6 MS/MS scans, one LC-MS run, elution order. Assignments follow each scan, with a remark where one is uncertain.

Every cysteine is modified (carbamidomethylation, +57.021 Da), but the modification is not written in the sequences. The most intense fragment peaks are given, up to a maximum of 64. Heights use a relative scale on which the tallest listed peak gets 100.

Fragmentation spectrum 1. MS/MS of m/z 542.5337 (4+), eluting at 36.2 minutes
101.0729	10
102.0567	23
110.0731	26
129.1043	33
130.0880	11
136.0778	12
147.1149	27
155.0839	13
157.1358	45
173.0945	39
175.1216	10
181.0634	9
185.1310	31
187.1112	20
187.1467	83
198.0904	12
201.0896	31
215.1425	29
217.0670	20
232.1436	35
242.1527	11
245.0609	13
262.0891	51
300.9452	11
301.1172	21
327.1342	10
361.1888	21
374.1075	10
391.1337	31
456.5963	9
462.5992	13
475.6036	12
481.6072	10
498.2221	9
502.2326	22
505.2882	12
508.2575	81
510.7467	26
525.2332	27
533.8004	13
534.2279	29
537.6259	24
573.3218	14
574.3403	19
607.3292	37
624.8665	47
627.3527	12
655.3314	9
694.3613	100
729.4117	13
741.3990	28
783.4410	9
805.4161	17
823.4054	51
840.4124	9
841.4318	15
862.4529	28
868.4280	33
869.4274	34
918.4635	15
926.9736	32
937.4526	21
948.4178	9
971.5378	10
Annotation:
- 102.0567: imm E
- 110.0731: imm H
- 129.1043: y1-H2O
- 130.0880: y1-NH3
- 147.1149: y1
- 157.1358: a2
- 185.1310: b2
- 627.3527: y5
- 741.3990: y6
- 862.4529: y14^2+
- 918.4635: y15-NH3^2+
- 926.9736: y15^2+
Plausible peptides:
* IAEENNERIENINTHLEK picked at isotope +1, 0.90
Theoretical neutral mass: 2165.0713 Da | Protein's organism: Carnobacterium maltaromaticum | Residues whose order the peaks leave open: I1-A2, N5-I12, T14-E17

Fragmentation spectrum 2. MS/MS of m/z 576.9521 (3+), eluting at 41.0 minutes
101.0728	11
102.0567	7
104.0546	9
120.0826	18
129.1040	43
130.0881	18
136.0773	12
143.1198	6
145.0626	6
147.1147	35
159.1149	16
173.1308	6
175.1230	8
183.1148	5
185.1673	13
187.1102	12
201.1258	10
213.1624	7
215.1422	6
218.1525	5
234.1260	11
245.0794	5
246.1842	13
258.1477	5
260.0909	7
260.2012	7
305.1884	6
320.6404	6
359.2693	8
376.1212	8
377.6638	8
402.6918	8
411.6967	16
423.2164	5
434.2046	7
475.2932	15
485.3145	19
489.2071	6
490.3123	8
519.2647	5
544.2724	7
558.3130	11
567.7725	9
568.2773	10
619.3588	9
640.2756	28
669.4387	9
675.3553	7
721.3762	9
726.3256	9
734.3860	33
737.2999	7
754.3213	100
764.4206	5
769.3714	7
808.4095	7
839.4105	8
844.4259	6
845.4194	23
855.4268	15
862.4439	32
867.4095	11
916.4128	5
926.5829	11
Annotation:
- 101.0728: imm Q
- 102.0567: imm E
- 104.0546: imm M
- 129.1040: y1-H2O
- 130.0881: y1-NH3
- 147.1147: y1
- 185.1673: int. LV-CO
- 213.1624: int. LV
- 245.0794: int. DE
- 246.1842: y2
- 320.6404: b6^2+
- 359.2693: y3
- 376.1212: int. DEM
- 377.6638: b7^2+
- 423.2164: y7-NH3^2+
- 434.2046: b8^2+
- 489.2071: int. DEML
- 490.3123: y4
- 619.3588: y5
- 640.2756: b6
- 726.3256: a7
- 734.3860: y6
- 737.2999: b7-NH3
- 754.3213: b7
- 839.4105: a8
- 844.4259: y7-H2O
- 845.4194: y7-NH3
- 862.4439: y7
- 867.4095: b8
Plausible peptides:
* AREN[Ammonia-loss]GENIQDEMLVK, 0.65

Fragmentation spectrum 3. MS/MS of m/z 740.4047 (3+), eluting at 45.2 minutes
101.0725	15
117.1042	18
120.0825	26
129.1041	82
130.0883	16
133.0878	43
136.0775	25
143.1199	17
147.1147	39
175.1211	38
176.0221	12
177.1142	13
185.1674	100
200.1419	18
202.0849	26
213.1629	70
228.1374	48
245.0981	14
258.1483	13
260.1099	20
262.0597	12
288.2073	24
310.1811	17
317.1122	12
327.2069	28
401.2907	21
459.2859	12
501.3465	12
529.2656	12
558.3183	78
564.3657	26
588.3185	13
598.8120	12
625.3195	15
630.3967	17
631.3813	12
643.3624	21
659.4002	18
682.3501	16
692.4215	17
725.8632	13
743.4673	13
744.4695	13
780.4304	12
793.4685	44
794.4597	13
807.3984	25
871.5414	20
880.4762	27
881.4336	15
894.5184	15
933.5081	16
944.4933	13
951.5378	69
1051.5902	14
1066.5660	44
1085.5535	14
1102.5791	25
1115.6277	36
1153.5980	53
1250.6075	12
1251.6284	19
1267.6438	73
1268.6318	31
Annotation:
- 101.0725: imm Q
- 120.0825: imm F
- 129.1041: y1-H2O
- 130.0883: y1-NH3
- 147.1147: y1
- 258.1483: y2-NH3
- 501.3465: y4
- 558.3183: y9^2+
- 630.3967: y5
- 659.4002: b6
- 871.5414: y7
- 1085.5535: b10-NH3
- 1102.5791: b10
- 1115.6277: y9
Plausible peptides:
* VKQFGVSNQNPM[Oxidation]QIELLQK picked at isotope +2, 0.85
Theoretical neutral mass: 2216.1623 Da | Protein's organism: Carnobacterium maltaromaticum | Residues whose order the peaks leave open: V1-V6, S7-N10, P11-M12, Q13-I14, L16-Q18

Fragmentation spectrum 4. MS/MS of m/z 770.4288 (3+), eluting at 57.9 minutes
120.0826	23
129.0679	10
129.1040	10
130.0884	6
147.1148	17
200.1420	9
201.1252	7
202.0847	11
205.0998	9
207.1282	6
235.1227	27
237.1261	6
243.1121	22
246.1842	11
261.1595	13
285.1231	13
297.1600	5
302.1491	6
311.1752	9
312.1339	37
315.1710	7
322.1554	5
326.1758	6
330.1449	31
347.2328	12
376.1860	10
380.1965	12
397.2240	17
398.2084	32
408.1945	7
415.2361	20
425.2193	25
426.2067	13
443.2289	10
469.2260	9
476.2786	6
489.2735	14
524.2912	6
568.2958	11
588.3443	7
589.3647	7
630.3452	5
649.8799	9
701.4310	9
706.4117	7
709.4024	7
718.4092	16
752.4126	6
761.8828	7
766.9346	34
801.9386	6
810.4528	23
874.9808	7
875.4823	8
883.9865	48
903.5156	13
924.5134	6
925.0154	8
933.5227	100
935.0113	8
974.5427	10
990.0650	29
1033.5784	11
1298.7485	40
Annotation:
- 120.0826: imm F
- 129.0679: b2
- 129.1040: y1-H2O
- 130.0884: y1-NH3
- 147.1148: y1
- 201.1252: int. SI
- 202.0847: int. NS
- 207.1282: int. PH-CO
- 235.1227: int. PH
- 243.1121: b3
- 246.1842: y2
- 297.1600: int. NSI-H2O
- 302.1491: a4
- 312.1339: b4-H2O
- 315.1710: int. NSI
- 322.1554: int. SPH
- 330.1449: b4
- 347.2328: y3
- 415.2361: a5
- 425.2193: b5-H2O
- 426.2067: b5-NH3
- 443.2289: b5
- 469.2260: int. FSPH
- 476.2786: y4
- 524.2912: b6-H2O
- 589.3647: y5
- 630.3452: int. PHPNAL
- 649.8799: y12^2+
- 709.4024: y13-H2O^2+
- 718.4092: y13^2+
- 766.9346: y14^2+
- 801.9386: y15-NH3^2+
- 810.4528: y15^2+
- 874.9808: y16-H2O^2+
- 875.4823: y16-NH3^2+
- 883.9865: y16^2+
- 924.5134: y17-H2O^2+
- 925.0154: y17-NH3^2+
- 933.5227: y17^2+
- 990.0650: y18^2+
- 1033.5784: y19^2+
- 1298.7485: y12
Plausible peptides:
* AGNSIVFSPHPNALNSILETVK picked at isotope +1, 0.99
Theoretical neutral mass: 2307.2223 Da | Protein's organism: Carnobacterium maltaromaticum | Residues whose order the peaks leave open: A1-G2, P11-I17

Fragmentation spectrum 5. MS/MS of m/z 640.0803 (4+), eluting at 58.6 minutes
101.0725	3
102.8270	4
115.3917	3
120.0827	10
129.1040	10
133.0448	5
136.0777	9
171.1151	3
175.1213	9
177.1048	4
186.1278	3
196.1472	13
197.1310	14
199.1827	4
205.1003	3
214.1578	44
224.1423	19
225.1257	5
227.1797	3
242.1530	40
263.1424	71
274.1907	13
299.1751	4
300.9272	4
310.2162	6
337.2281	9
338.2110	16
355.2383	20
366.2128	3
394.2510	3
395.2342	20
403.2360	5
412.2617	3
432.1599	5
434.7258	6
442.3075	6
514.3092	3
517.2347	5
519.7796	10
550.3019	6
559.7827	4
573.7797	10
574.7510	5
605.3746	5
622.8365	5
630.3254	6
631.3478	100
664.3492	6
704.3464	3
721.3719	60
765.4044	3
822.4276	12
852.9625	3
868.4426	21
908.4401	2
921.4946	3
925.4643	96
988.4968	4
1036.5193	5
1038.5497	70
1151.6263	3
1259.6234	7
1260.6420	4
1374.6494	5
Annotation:
- 120.0827: imm F
- 133.0448: imm C(cam)
- 136.0777: imm Y
- 263.1424: y2
- 442.3075: b4
- 605.3746: b5
- 765.4044: b6
- 822.4276: b7
- 868.4426: y16^2+
- 921.4946: b8
- 1036.5193: b9
- 1151.6263: y10
Plausible peptides:
* KISLYCGVDPTGDSMHIGHLIPF, 0.90
Theoretical neutral mass: 2556.2505 Da | Protein's organism: Carnobacterium maltaromaticum | Residues whose order the peaks leave open: K1-L4, P10-D13, S14-I21, P22-F23

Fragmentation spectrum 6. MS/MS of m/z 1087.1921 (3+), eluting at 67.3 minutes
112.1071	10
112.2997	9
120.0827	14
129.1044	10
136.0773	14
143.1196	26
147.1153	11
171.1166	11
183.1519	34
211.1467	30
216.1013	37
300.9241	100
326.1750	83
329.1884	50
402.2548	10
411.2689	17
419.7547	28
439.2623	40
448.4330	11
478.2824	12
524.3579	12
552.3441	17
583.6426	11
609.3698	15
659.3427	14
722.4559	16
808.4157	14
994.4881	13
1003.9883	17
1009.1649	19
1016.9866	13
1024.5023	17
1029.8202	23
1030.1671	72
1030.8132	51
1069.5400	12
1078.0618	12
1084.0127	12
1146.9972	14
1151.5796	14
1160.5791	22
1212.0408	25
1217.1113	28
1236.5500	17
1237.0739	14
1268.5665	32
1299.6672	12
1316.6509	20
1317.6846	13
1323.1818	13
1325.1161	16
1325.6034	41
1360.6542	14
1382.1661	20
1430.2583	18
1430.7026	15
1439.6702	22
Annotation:
- 129.1044: y1-H2O
- 136.0773: imm Y
- 143.1196: a2
- 147.1153: y1
- 171.1166: b2
- 609.3698: b6
- 722.4559: b7
- 808.4157: y7
- 1212.0408: y21^2+
- 1316.6509: b24-H2O^2+
- 1325.6034: b24^2+
- 1382.1661: b25^2+
- 1430.7026: b13
- 1439.6702: y25^2+
Plausible peptides:
* GIPLDIINMQDYGM[Oxidation]MN[Deamidated]GDKVLDQALSMMK picked at isotope +1, 0.70

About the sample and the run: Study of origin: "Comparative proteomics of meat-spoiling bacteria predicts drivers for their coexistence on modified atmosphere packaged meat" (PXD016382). Conditions of this sample: material: bacterial cells; medium: meat simulation medium; time: exponential growth phase. Digestion protease: trypsin. Note that the data were acquired on Q Exactive HF-X with HCD fragmentation.